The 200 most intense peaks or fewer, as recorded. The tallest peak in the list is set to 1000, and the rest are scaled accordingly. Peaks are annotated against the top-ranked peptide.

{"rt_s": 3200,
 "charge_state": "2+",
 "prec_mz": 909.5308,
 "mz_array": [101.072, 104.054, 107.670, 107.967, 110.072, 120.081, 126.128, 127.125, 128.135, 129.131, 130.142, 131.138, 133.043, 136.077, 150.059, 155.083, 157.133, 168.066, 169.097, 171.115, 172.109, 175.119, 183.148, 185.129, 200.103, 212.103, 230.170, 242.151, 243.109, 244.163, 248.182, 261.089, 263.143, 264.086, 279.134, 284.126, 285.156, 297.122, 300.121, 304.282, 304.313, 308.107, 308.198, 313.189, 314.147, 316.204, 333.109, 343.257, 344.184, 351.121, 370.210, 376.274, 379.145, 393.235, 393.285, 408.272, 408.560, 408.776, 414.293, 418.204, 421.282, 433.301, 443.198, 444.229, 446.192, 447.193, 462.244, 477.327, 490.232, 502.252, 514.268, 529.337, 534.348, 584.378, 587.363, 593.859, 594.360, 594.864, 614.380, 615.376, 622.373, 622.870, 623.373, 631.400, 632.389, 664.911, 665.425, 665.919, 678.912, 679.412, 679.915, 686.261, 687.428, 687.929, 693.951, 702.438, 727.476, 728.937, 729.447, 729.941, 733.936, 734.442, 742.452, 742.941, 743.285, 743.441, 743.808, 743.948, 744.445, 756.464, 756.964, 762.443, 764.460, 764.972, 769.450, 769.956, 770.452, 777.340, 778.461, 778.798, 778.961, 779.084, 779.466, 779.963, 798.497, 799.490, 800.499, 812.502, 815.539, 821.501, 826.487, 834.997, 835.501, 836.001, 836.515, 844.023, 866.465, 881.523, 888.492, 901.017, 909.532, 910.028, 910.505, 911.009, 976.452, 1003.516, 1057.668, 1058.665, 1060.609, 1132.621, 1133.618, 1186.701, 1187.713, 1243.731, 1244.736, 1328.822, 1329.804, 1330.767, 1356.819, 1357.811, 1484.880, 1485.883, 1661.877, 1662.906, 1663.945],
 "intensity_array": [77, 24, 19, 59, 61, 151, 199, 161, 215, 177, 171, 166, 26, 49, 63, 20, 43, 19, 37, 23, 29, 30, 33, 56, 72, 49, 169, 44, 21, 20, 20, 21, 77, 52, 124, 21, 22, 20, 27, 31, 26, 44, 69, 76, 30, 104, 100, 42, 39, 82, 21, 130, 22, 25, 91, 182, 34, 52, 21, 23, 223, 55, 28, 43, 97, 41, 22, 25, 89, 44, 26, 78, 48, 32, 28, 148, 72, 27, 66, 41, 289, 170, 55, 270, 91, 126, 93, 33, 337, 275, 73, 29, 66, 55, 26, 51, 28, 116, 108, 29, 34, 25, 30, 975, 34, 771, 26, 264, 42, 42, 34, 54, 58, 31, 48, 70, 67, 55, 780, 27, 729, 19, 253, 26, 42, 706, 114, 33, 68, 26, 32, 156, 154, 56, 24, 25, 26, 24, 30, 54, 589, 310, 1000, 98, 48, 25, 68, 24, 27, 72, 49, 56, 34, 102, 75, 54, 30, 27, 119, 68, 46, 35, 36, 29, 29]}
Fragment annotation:
ion	m/z
immonium Q	101.072
immonium M	104.054
reporter	126.128
reporter	127.125
reporter	128.135
reporter	129.131
reporter	130.142
reporter	131.138
y1+	150.059
tag ion	230.170
y2+	263.143
int IQA	313.189
b1+	343.257
int GIQA	370.210
y4-H2O+	444.229
y4+	462.244
b6++	593.859
b6++ 13C	594.360
b6++ 13C2	594.864
b7++	622.373
b7++ 13C	622.870
b7++ 13C2	623.373
b8++	678.912
b8++ 13C	679.412
b8++ 13C2	679.915
b9-H2O++	733.936
b9-H2O++ 13C	734.442
b9++	742.941
b9++ 13C	743.441
b9++ 13C2	743.948
b9++ 13C3	744.445
b10-H2O++	769.450
b10-H2O++ 13C	769.956
b10-H2O++ 13C2	770.452
b10++	778.461
b10++ 13C	778.961
b10++ 13C2	779.466
b10++ 13C3	779.963
b3+	815.539
b11-NH3++	826.487
b11++	834.997
b11++ 13C	835.501
b11++ 13C2	836.001
precursor-NH3++	901.017
precursor++	909.532
precursor++ 13C	910.028
y9+	1003.516
b5+	1057.668
b5+ 13C	1058.665
b6+	1186.701
b6+ 13C	1187.713
b7+	1243.731
b7+ 13C	1244.736
a8+	1328.822
b8+	1356.819
b8+ 13C	1357.811
b9+	1484.880
b9+ 13C	1485.883
First choice: [+229.1629]-LK[+229.1629]DLEEGIQALM (99%)
Formula: C75[13C]8H142N16[15N]2O24S; Theoretical neutral mass: 1817.0374 Da; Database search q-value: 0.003; Taxon: Rattus norvegicus; Observed mass: 1817.047 Da

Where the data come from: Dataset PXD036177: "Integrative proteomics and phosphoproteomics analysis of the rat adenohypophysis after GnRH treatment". Material from Rattus norvegicus was analysed. Protease: trypsin. For these measurements the instrument was Q Exactive HF and fragmentation was done by HCD.